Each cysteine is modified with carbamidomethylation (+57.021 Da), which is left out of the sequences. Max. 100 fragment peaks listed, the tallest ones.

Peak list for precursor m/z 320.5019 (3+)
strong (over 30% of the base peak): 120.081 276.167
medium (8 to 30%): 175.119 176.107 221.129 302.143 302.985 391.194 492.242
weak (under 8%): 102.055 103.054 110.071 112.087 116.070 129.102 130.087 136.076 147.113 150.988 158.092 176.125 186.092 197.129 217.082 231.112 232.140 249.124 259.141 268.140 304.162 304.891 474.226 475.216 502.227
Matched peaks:
y1: 175.119
y2: 304.162
y1-NH3: 158.092
b2-NH3: 268.140
Imm-E: 102.055
Imm-R-NH3: 112.087
y1 M+1: 176.125
Rank 1: RQEELER - 0.85
Mods: none
Calculated mass: 958.4832 Da
Precursor error: +0.7 ppm
Matched intensity: 6%
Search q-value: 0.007
Neutral mass: 958.484 Da

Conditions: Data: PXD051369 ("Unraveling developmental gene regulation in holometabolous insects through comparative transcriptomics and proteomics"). Derived from Bombyx mori. Sample conditions: material: whole animal; time: egg, freshly laid (white); stage: egg. Cleavage enzyme: trypsin. Instrument and fragmentation method: Orbitrap Exploris 480, HCD.